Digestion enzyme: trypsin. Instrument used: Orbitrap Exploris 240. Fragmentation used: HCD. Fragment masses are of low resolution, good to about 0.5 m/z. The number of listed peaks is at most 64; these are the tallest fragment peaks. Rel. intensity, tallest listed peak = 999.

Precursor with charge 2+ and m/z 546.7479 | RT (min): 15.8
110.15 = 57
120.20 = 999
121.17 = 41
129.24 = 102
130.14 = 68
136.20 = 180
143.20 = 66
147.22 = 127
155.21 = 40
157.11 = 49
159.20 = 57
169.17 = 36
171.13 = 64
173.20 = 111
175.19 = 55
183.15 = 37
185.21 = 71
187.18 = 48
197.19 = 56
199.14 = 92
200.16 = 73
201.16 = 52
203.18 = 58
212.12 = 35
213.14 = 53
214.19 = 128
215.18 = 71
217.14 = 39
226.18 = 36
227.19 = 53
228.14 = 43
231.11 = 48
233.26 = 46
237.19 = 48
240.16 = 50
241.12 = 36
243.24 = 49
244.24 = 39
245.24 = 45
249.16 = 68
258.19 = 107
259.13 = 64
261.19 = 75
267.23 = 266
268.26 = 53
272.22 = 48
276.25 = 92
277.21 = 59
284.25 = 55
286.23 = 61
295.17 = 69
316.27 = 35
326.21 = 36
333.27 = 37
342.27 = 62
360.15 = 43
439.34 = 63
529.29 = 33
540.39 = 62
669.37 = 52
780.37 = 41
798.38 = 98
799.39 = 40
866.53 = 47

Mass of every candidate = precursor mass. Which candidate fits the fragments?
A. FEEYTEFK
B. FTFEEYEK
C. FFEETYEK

FFEETYEK, choice C.

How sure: almost certain
Interpreted peaks: 129.24 y(1)-H2O | 136.20 immonium Y | 147.22 y(1) | 258.19 y(2)-H2O | 267.23 a(2) | 276.25 y(2) | 295.17 b(2) | 439.34 y(3) | 540.39 y(4) | 669.37 y(5) | 798.38 y(6)